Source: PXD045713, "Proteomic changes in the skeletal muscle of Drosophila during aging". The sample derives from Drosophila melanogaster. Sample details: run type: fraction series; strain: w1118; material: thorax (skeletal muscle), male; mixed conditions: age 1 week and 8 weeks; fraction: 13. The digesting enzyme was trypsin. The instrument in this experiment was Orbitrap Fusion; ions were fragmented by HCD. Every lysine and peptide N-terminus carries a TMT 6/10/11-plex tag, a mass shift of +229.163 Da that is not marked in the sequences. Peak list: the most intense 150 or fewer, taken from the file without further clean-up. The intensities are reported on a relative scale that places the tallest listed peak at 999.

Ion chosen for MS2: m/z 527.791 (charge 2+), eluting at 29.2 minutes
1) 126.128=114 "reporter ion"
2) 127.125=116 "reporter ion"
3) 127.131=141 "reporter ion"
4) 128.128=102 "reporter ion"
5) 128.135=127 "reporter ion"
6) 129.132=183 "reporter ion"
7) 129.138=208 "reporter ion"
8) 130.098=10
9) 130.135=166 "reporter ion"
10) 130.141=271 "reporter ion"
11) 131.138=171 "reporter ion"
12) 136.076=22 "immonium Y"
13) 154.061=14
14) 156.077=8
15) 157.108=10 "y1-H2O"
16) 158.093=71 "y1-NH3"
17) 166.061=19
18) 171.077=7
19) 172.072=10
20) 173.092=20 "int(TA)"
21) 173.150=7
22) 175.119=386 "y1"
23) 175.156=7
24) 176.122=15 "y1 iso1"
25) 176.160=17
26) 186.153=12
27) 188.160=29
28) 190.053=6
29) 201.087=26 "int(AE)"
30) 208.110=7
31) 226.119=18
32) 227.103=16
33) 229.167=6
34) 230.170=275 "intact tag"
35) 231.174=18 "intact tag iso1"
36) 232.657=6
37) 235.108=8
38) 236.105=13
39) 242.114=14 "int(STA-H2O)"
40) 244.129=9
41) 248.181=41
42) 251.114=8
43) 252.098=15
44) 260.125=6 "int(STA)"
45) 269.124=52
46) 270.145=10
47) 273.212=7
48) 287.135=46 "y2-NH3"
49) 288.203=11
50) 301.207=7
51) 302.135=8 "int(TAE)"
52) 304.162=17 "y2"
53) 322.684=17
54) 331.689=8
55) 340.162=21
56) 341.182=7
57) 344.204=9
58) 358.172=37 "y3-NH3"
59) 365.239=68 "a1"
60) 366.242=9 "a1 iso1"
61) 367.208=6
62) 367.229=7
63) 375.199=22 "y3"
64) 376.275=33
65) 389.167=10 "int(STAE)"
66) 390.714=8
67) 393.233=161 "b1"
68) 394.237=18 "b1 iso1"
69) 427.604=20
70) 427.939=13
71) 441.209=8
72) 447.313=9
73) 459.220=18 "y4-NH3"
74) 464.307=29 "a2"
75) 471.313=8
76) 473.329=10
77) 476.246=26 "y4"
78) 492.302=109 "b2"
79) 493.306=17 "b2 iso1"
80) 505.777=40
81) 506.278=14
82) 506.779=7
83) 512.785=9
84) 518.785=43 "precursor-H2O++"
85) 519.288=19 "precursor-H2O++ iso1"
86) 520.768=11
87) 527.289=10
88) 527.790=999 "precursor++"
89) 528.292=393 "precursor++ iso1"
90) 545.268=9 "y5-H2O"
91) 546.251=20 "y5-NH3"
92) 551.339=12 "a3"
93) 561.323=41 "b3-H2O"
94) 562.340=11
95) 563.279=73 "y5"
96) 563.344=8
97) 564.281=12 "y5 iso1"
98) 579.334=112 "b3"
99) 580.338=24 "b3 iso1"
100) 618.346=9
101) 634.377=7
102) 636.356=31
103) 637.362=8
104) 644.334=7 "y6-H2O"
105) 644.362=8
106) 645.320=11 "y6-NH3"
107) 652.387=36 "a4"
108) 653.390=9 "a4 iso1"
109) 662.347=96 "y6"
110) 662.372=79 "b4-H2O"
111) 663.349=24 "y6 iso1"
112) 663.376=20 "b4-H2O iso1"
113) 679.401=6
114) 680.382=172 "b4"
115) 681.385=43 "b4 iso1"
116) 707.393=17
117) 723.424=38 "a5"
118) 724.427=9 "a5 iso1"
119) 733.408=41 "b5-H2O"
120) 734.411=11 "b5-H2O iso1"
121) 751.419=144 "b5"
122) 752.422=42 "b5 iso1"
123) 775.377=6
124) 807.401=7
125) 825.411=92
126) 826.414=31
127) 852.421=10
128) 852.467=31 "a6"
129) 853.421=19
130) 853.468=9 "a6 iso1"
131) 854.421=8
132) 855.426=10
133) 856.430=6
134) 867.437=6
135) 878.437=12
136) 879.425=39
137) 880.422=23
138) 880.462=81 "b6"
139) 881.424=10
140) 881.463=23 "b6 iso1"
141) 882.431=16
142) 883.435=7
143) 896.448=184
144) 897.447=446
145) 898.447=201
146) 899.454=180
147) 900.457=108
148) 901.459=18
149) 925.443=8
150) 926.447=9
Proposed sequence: YVSTAER (99%)
Formula: C43[13C]4H76N11[15N]O15
Intensity explained: 72%
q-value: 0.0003
Stretches of unproven order: none